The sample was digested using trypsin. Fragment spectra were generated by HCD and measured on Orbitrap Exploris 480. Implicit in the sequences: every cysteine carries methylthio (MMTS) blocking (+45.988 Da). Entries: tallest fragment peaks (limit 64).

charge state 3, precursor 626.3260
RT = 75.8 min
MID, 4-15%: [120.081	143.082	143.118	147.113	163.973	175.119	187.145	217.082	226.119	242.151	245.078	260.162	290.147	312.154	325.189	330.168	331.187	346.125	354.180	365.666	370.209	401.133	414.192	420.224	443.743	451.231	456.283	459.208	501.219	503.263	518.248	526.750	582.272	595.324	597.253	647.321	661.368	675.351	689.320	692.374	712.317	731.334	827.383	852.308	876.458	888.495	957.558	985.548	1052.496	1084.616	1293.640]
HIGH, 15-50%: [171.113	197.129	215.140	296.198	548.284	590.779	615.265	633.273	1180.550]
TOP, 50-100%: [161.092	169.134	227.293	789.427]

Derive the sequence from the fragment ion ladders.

For the precursor at m/z 626.3260 in charge state 3+, the neutral mass is 1875.956 Da.

In the y series, reading runs from the C-terminus and begins at water plus a proton (19.018):
y2 161.092: +142.074 = a mass that would fit A + A
y3 260.162: +99.070 = V
y5 456.283: +196.121 = a gap that could be P + V
Gap from the last y ion to MH+: 1420.68 = a gap, not read here

b ions in order from the N-terminus, measured from a proton (1.007):
b2 215.140: +214.133 = a gap that could be L/I + T
b3 330.168: +115.028 = D
b4 459.208: +129.040 = E
b6 633.273: +174.065 = a mass that would fit S + S
b8 827.383: +194.110 = a mass that would fit P + P
b10 1052.496: +225.113 = a gap that could be P + Q
b11 1180.550: +128.054 = Q
b12 1293.640: +113.090 = L/I

The complement of y 456.283 lies 128.05 from b 1293.640: Q

That gives [214.133]DE[174.065][194.110][225.113]QLQ[196.121]V[142.074]; these steps do not settle the rest. L = Leu or Ile.

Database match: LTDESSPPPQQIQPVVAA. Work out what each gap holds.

- LT: calculated 214.132, observed 214.133
- SS: calculated 174.064, observed 174.065
- PP: calculated 194.106, observed 194.110
- PQ: calculated 225.111, observed 225.113
- PV: calculated 196.121, observed 196.121
- AA: calculated 142.074, observed 142.074
Whole peptide: calculated 1875.958 Da, measured 1875.956.

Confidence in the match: secure, 99%
Fragment assignments: 143.082 (y2-H2O+), 161.092 (y2+), 187.145 (a2+), 197.129 (b2-H2O+), 215.140 (b2+), 242.151 (y3-H2O+), 260.162 (y3+), 296.198 (PVV internal), 312.154 (b3-H2O+), 325.189 (QPV internal), 330.168 (b3+), 346.125 (TDE internal), 354.180 (PQQ internal), 370.209 (QQI internal), 420.224 (PPPQ internal), 451.231 (PPQQ internal), 456.283 (y5+), 459.208 (b4+), 548.284 (PPPQQ internal), 595.324 (PQQIQ internal), 615.265 (b6-H2O+), 633.273 (b6+), 661.368 (PPPQQI internal), 692.374 (PPQQIQ internal), 712.317 (b7-H2O+), 827.383 (b8+), 1052.496 (b10+), 1180.550 (b11+), 1293.640 (b12+)